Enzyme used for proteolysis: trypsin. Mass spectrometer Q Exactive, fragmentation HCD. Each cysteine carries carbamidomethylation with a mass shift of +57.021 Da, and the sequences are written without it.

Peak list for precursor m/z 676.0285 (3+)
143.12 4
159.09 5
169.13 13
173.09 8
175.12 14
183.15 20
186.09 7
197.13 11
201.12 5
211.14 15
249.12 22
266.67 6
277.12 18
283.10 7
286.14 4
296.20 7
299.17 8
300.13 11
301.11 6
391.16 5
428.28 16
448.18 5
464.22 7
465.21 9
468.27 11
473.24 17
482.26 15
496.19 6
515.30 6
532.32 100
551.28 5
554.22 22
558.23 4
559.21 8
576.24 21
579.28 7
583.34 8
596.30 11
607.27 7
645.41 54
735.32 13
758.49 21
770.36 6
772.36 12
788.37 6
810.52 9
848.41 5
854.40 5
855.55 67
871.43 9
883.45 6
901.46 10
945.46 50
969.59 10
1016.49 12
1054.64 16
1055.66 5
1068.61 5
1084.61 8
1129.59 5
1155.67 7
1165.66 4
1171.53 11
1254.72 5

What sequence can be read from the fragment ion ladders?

The precursor ion at m/z 676.0285 carries charge 3+, so its neutral mass is 2025.064 Da.

The y ions, taken from the C-terminus, build up from water plus a proton (19.018):
y1 175.12: +156.10 = R
y? 532.32: +357.20 = residues not identified by this step
y? 645.41: +113.09 = L/I
y? 758.49: +113.08 = L/I
y? 855.55: +97.06 = P
y? 969.59: +114.04 = N
y? 1084.61: +115.02 = D
y? 1254.72: +170.11 = a gap that could be A + V, or G + L/I
Taking the last y ion from MH+ leaves 771.35 = residues not identified by this step

b series, N-terminal residue first, counted from a proton (1.007):
b2 277.12: +276.11 = a gap that could be E + F
b3 391.16: +114.04 = N
b4 448.18: +57.02 = G
b5 576.24: +128.06 = Q
b7 772.36: +196.12 = a gap that could be P + V
b8 871.43: +99.07 = V
b? 1171.53: +300.10 = residues not identified by this step

The complement of y 1084.61 lies 71.04 from b 871.43: A

So far the sequence reads [276.11 Da]NGQ[196.12 Da]VADNPLL[357.20 Da]R, with masses in place of the unread parts. L stands for leucine or isoleucine, which have the same mass.

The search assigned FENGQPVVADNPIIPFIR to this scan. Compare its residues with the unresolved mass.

- FE: calculated 276.111, observed 276.11
- PV: calculated 196.121, observed 196.12
- PFI: calculated 357.205, observed 357.20
The peptide's calculated mass is 2025.068 Da.

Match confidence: 99%
Ion assignments:
m/z 532.32: y4+
m/z 855.55: y7+
m/z 645.41: y5+
m/z 249.12: a2+
m/z 758.49: y6+
m/z 576.24: b5+
m/z 183.15: int. PI-CO
m/z 277.12: b2+
m/z 428.28: y7++
m/z 211.14: int. PI
m/z 482.26: int. PVVAD
m/z 175.12: y1+
m/z 169.13: int. PV-CO
m/z 772.36: b7+
m/z 1171.53: b11+
m/z 197.13: int. PV
m/z 596.30: int. PVVADN
m/z 300.13: int. NGQ
m/z 969.59: y8+
m/z 871.43: b8+
m/z 559.21: b5-NH3+
m/z 1084.61: y9+
m/z 283.10: int. ENG-H2O
m/z 186.09: int. GQ
m/z 296.20: int. PVV
m/z 301.11: int. ENG
m/z 266.67: y4++
m/z 515.30: y4-NH3+
m/z 448.18: b4+
m/z 1254.72: y11+
m/z 391.16: b3+
m/z 854.40: b8-NH3+
m/z 558.23: b5-H2O+
m/z 286.14: int. VAD